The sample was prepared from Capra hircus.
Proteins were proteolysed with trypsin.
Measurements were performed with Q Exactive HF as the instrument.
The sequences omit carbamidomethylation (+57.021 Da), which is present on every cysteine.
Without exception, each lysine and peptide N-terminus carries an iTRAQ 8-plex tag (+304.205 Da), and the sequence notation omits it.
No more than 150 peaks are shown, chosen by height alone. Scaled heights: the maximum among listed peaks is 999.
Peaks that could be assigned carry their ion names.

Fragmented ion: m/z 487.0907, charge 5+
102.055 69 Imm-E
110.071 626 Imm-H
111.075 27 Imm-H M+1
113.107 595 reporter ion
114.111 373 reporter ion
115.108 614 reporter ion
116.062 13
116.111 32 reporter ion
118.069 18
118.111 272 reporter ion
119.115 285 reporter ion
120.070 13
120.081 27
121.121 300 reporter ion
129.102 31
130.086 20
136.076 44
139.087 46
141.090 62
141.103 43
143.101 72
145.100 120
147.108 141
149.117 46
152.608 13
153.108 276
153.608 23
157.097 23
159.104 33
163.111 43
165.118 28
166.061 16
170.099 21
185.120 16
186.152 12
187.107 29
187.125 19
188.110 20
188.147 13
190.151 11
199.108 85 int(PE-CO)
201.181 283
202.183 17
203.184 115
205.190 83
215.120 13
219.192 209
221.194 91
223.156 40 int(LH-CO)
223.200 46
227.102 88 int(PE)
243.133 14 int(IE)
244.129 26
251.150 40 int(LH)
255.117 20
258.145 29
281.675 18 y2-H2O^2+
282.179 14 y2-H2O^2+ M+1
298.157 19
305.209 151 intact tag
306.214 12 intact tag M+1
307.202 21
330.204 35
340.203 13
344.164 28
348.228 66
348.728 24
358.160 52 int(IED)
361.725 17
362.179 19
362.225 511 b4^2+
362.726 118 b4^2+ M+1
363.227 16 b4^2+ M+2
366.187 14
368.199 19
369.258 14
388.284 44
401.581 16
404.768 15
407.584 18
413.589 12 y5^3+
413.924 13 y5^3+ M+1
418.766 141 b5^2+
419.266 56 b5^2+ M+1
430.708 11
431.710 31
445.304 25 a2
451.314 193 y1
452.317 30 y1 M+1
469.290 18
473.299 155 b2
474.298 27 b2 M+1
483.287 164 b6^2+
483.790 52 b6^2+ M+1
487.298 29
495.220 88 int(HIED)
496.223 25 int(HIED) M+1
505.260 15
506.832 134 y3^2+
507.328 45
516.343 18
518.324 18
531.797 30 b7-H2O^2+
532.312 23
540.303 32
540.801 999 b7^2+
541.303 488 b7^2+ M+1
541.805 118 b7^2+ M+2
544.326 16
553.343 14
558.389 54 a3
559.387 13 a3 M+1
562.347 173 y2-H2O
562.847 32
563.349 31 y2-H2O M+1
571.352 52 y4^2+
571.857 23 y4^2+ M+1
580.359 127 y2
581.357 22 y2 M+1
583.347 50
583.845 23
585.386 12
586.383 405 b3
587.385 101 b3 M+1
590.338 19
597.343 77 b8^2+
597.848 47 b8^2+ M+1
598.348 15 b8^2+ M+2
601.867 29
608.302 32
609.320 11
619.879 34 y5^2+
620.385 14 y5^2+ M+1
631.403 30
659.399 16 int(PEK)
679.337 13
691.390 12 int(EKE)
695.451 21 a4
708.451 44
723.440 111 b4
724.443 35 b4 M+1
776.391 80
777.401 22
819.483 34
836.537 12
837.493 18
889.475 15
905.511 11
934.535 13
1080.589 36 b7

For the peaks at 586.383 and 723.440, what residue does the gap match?
A gap of 137.057 fits histidine (H), residue mass 137.059.

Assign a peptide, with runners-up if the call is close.
1. PALHIEDLPEKEK (confidence 0.99)